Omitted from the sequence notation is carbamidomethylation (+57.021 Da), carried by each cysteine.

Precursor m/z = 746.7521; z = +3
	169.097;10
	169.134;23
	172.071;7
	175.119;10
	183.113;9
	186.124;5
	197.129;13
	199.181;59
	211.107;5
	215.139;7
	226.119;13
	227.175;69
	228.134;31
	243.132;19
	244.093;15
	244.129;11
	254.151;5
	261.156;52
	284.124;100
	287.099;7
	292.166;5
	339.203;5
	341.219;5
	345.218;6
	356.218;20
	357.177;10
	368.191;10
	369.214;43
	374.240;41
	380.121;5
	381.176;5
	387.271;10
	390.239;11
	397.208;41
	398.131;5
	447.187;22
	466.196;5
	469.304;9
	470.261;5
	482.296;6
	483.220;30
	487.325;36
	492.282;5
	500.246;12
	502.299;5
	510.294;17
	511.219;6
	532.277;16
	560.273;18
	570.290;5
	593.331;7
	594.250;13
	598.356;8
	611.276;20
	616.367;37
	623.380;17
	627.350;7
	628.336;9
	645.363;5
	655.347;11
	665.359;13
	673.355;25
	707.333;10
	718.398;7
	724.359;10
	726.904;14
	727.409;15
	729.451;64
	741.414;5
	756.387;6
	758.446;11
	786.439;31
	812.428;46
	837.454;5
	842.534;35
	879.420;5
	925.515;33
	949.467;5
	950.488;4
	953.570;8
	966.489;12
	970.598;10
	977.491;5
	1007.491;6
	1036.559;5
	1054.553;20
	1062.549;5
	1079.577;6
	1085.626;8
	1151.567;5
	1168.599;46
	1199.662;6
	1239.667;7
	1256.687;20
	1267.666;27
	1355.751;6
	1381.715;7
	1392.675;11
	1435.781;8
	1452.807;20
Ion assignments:
261.156 → y2 +NK
374.240 → y3 +L
487.325 → y4 +I
616.367 → y5 +E
729.451 → y6 +L
842.534 → y7 +L
970.598 → y8 +Q
1085.626 → y9 +D
1199.662 → y10 +N
1256.687 → y11 +G
1355.751 → y12 +V
1452.807 → y13 +P
726.904 → y13^2
227.175 → b2 +LL
390.239 → b3 +Y
673.355 → b6 +PAD
786.439 → b7 +I
244.129 → y2-NH3
598.356 → y5-H2O
953.570 → y8-NH3
1239.667 → y11-NH3
1435.781 → y13-NH3
718.398 → y13-NH3^2
655.347 → b6-H2O
199.181 → a2
645.363 → a6
758.446 → a7
254.151 → internal-PVG
284.124 → internal-PAD
287.099 → internal-GND
341.219 → internal-ILN
356.218 → internal-LLE
357.177 → internal-DQL
368.191 → internal-PVGN
397.208 → internal-PADI
447.187 → internal-YPAD
469.304 → internal-LLEI
470.261 → internal-DQLL
483.220 → internal-PVGND
593.331 → internal-PADIPV
611.276 → internal-PVGNDQ
727.409 → y13^2 iso1
Proposed peptide: LLYPADIPVGNDQLLEILNK - very strong, 99%
Molecular formula: C103H168N24O31 | Theoretical neutral mass: 2237.2307 Da | Matched intensity: 57% | Backbone bonds with an ion: 15 of 19 | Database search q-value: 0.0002 | Residues whose order the peaks leave open: P4-D6, N19-K20

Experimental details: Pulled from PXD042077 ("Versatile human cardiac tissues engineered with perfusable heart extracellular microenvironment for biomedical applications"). In terms of species, the sample is from Sus scrofa domesticus. The sample: material: decellularized heart extracellular matrix hydrogel. Proteins were proteolysed with trypsin. The spectra come from Q Exactive HF, and fragmentation was by HCD.